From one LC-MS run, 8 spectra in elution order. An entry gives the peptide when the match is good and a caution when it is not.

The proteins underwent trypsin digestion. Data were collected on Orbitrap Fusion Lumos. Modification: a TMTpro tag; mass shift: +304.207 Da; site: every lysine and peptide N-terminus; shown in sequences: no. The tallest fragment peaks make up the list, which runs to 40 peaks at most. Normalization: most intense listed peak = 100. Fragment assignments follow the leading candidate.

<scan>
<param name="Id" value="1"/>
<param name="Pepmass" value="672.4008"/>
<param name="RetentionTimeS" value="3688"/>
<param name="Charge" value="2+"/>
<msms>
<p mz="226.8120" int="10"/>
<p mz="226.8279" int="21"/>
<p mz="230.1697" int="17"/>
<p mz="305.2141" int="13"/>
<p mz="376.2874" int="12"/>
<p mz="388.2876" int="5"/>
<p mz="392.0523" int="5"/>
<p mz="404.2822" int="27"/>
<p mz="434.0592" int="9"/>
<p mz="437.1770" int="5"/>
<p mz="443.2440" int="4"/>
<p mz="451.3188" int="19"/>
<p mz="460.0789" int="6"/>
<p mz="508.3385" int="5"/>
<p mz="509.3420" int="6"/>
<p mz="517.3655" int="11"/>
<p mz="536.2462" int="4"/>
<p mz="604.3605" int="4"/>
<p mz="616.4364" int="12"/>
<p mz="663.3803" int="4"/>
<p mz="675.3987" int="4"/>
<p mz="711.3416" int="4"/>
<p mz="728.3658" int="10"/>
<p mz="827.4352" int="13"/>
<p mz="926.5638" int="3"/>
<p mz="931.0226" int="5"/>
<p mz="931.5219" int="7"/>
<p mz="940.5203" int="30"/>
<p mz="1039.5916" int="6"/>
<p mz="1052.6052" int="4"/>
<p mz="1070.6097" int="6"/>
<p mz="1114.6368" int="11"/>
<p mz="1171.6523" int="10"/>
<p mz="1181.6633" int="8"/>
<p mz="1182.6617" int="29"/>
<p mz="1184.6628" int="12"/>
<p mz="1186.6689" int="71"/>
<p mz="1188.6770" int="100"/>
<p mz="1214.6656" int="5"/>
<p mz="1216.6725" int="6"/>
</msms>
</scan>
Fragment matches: 305.21 = intact tag, 376.29 = a1, 404.28 = b1, 517.37 = b2, 616.44 = b3, 711.34 = y8-NH3, 728.37 = y8, 827.44 = y9, 926.56 = b7, 940.52 = y10, 1052.61 = b9-H2O, 1070.61 = b9
Matches:
1. VLVVD[-18.0106]GGGSVR [0.65]
2. VLVVDGGGS[-18.0106]VR [0.20]
Same sequence; the site is what is uncertain.

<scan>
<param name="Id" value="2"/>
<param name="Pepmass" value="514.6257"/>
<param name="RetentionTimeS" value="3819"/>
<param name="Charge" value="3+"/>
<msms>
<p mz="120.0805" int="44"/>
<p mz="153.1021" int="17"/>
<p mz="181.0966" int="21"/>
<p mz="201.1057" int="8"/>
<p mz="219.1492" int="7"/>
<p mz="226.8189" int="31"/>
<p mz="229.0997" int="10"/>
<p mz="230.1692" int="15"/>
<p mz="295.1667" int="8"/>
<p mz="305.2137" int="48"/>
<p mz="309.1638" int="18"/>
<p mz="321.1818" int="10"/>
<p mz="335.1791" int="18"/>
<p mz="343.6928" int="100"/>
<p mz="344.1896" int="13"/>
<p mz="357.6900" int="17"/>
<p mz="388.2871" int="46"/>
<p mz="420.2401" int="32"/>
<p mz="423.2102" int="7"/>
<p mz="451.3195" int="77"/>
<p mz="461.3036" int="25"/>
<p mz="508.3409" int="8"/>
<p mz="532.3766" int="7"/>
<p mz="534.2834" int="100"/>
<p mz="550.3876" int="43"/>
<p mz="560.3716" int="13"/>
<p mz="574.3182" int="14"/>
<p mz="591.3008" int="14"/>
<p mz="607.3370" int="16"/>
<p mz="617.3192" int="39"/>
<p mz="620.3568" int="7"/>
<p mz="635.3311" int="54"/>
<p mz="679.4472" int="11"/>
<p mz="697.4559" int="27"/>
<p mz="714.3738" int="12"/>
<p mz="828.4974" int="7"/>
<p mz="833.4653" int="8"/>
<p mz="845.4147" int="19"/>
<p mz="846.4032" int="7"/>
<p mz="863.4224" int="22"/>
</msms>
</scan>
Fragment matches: 120.08 = imm. F, 305.21 = intact tag, 420.24 = b1, 451.32 = y1, 532.38 = y2-H2O, 534.28 = b2, 550.39 = y2, 617.32 = b3, 679.45 = y3-H2O, 697.46 = y3, 714.37 = b4, 828.50 = y4, 845.41 = b5
Matches:
1. DNT[-18.0106]PMFVK [0.85]
Modifications: dehydration on T3; Chemical formula: C58[13C]14H114N12[15N]4O18S; Intensity explained: 46%; Backbone bonds with an ion: 7 of 7; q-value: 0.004

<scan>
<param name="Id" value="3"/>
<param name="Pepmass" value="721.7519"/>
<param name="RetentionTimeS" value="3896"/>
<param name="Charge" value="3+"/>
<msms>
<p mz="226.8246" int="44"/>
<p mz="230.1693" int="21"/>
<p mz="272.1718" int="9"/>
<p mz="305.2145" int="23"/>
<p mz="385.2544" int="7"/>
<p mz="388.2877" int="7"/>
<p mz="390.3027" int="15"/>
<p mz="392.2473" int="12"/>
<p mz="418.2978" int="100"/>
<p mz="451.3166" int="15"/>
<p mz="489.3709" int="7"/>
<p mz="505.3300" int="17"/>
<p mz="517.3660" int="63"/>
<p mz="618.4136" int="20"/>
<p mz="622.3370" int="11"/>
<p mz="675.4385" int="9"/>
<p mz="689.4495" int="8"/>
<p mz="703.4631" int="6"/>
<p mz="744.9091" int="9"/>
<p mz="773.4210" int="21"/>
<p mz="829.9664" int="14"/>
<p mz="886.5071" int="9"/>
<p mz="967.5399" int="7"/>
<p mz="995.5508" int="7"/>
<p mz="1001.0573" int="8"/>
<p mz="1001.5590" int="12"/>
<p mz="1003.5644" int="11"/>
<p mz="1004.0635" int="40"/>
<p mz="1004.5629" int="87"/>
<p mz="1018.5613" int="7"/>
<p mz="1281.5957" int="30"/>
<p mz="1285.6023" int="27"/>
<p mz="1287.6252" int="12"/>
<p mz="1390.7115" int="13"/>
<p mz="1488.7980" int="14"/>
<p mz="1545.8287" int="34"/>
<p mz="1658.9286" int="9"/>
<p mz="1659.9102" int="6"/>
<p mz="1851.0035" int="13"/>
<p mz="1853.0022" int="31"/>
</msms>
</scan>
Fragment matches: 272.17 = y2, 305.21 = intact tag, 385.25 = y3, 392.25 = b1, 505.33 = b2, 618.41 = b3, 675.44 = b4, 744.91 = y10++, 773.42 = y11++, 829.97 = y12++, 886.51 = y13++, 1488.80 = y10, 1545.83 = y11, 1658.93 = y12
Matches:
1. SLIGPD[-18.0106]GEQYKLPR [0.25]
2. SLIGPDGE[-18.0106]QYKLPR [0.10]
Same sequence; the site is what is uncertain.

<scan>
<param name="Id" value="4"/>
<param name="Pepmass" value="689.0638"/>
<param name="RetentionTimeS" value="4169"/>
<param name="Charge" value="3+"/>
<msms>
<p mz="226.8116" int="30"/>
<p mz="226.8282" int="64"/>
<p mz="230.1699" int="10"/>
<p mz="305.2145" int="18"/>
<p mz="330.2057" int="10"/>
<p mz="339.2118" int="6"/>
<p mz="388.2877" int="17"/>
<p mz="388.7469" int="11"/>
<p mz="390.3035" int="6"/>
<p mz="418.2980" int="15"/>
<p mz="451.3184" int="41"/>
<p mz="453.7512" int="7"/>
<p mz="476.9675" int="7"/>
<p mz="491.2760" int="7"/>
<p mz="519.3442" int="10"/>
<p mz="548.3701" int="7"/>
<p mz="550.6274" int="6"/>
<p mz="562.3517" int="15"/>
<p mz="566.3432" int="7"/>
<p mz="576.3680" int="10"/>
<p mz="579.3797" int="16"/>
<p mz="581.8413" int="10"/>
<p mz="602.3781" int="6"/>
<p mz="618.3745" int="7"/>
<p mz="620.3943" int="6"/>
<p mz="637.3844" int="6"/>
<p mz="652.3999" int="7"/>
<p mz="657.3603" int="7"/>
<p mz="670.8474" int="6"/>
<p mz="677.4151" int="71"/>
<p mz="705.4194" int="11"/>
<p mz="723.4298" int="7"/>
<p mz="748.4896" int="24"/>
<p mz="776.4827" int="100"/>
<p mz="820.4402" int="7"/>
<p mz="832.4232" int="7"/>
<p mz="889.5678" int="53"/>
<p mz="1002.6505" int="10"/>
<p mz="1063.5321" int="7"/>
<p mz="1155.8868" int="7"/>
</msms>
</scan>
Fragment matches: 305.21 = intact tag, 390.30 = a1, 418.30 = b1, 451.32 = y1, 519.34 = b2, 562.35 = y2-NH3, 579.38 = y2, 602.38 = b3-H2O, 620.39 = b3, 677.42 = b4, 705.42 = y4-H2O, 723.43 = y4, 748.49 = a5, 776.48 = b5, 820.44 = y5, 889.57 = b6, 1002.65 = b7, 1063.53 = y7
Matches:
1. ITTGVLLNED[-18.0106]GSQK [0.75]
2. ITTGVLLNE[-18.0106]DGSQK [0.05]
3. ITTGVLLNEDGS[-18.0106]QK [0.05]
Same sequence; the site is what is uncertain.
Protein match: DNA-directed RNA polymerase subunit beta (rpoB, Q6MJ09); Location: 1005-1018

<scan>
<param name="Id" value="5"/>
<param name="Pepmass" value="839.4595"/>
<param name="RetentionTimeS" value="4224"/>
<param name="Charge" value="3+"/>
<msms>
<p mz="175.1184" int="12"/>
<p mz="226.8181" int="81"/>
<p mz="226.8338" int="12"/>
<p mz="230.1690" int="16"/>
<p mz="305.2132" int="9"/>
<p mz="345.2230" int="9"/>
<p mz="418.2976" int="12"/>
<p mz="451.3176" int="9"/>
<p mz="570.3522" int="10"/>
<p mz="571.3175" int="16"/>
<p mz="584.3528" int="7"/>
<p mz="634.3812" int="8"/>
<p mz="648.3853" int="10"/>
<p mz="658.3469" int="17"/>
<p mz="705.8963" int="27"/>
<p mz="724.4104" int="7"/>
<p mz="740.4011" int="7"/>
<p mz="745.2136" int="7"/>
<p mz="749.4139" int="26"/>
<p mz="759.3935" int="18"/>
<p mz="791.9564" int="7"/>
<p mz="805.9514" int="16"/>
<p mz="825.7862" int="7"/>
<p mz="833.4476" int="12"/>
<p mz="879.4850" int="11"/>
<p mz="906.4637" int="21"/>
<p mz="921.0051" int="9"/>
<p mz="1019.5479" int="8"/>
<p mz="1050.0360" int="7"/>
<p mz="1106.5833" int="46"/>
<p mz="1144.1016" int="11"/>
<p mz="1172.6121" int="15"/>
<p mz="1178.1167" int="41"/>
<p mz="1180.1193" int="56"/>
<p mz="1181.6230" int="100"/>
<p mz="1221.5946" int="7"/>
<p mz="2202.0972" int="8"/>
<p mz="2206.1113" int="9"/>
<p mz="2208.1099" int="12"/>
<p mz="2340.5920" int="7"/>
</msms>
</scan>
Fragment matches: 175.12 = y1, 305.21 = intact tag, 345.22 = y3, 418.30 = b1, 571.32 = y5, 584.35 = b5++, 648.39 = b6++, 658.35 = y6, 705.90 = b7++, 740.40 = b8-H2O++, 749.41 = b8++, 759.39 = y7, 805.95 = b9++, 833.45 = precursor-H2O+++, 879.49 = b10++, 906.46 = y8, 921.01 = b11-H2O++, 1019.55 = y9, 1050.04 = y16++, 1106.58 = y10
Matches:
1. LKN[-17.0265]GYQDSLFTSPEVAR [0.70]

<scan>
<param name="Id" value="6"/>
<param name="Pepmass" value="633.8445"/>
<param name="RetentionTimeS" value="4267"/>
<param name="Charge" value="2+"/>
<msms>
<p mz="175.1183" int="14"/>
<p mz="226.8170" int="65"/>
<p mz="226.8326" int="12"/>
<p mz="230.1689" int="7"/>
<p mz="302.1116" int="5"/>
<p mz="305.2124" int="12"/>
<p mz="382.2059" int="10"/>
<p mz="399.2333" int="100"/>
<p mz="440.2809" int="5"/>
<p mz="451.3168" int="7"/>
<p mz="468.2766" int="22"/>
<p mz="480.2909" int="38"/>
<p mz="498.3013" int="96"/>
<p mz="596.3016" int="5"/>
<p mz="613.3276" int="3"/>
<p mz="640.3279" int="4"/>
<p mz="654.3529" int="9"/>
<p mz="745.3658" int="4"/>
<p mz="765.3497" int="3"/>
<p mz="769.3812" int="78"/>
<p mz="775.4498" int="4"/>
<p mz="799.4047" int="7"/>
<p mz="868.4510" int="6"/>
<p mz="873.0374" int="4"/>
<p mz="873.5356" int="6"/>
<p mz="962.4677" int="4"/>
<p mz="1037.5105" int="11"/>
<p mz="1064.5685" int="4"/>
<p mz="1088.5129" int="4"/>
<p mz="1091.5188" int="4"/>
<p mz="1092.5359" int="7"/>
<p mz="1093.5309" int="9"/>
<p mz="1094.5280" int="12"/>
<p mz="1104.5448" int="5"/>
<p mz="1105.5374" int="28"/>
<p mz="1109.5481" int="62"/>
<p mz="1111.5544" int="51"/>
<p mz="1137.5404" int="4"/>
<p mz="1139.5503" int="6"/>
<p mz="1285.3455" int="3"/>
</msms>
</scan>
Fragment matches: 175.12 = y1, 302.11 = internal WD, 305.21 = intact tag, 382.21 = y3-NH3, 399.23 = y3, 440.28 = a1, 468.28 = b1, 480.29 = y4-H2O, 498.30 = y4, 596.30 = y5-NH3, 613.33 = y5, 654.35 = b2, 769.38 = b3, 799.40 = y6, 868.45 = b4
Matches:
1. YWDVE[-18.0106]LR [0.90]
Modifications: dehydration on E5; Chemical formula: C54[13C]7H88N12[15N]2O15; Intensity explained: 55%; Backbone bonds with an ion: 5 of 6; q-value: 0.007

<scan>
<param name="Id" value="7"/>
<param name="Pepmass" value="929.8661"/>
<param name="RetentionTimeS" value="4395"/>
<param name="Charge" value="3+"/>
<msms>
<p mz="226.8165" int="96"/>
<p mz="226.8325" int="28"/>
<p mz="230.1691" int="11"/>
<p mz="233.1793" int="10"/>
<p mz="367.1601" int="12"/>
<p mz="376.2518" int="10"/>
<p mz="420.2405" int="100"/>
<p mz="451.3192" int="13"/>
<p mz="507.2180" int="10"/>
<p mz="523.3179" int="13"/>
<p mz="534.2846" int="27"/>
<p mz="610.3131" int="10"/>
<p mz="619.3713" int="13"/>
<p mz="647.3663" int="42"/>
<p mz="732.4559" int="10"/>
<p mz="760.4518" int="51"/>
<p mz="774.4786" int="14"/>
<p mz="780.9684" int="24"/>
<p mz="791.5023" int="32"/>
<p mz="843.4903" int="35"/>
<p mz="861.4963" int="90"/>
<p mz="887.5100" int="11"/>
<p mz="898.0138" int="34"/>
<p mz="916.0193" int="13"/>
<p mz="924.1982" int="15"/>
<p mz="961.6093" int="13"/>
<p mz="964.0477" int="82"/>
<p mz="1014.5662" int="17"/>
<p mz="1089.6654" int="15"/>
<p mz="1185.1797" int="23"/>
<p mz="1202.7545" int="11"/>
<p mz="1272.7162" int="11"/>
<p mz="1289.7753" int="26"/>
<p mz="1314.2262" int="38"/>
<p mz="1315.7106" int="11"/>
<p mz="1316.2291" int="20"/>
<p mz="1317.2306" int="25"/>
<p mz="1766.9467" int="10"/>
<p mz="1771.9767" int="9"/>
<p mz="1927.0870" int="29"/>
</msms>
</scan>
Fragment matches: 367.16 = internal PGPD, 420.24 = b1, 534.28 = b2, 619.37 = a3, 647.37 = b3, 732.46 = a4, 760.45 = b4, 774.48 = y4-NH3, 780.97 = y12++, 791.50 = y4, 843.49 = b5-H2O, 861.50 = b5, 961.61 = y6, 964.05 = y16++, 1014.57 = y17++, 1089.67 = y7, 1202.75 = y8, 1289.78 = y9, 1927.09 = y16
Matches:
1. N[+0.9840]NLLTPGPDTGISLQVAPSKR [0.98]
Modifications: deamidation on N1; Chemical formula: C110[13C]14H209N29[15N]4O38; Intensity explained: 61%; Backbone bonds with an ion: 11 of 20; Protein match: Putative flp pilus assembly protein CpaB (CpaB, Q6MRH1); Location: 101-121

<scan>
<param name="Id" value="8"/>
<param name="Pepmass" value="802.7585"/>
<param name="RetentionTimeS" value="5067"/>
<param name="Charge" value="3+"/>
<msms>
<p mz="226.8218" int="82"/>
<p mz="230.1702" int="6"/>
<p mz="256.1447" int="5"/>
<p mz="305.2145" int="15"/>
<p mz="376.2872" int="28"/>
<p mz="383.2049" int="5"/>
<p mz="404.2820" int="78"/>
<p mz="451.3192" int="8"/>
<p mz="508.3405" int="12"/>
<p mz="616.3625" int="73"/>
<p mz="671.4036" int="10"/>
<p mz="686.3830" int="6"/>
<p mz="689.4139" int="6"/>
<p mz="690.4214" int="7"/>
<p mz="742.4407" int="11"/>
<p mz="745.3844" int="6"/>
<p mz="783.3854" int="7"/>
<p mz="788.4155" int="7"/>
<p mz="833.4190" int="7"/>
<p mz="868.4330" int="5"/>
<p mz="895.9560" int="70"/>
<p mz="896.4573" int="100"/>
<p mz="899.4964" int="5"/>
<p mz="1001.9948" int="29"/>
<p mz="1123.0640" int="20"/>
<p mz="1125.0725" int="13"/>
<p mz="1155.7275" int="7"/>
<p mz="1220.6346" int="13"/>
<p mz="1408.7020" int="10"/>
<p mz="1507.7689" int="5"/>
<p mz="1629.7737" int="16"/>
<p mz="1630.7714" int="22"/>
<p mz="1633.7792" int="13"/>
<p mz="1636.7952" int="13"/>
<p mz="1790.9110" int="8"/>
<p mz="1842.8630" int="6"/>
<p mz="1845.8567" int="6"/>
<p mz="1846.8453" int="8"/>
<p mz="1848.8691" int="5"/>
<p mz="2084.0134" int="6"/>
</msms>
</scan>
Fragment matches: 305.21 = intact tag, 376.29 = a1, 383.20 = internal PWV, 404.28 = b1, 451.32 = y1, 508.34 = y2, 616.36 = b3, 671.40 = y3, 742.44 = y4, 745.38 = y11-H2O++, 895.96 = y13++, 896.46 = y13++ isotope, 899.50 = b5, 1001.99 = y15++, 1220.63 = y8, 1408.70 = y10, 1507.77 = y11, 1790.91 = y13
Matches:
1. VPDPWVSTPEMVAYGK with a sodium ion in place of a proton (+21.982 Da); the site is not settled [0.90]
Protein match: Cytochrome c domain-containing protein (Bd0284, Q6MR17); Location: 63-78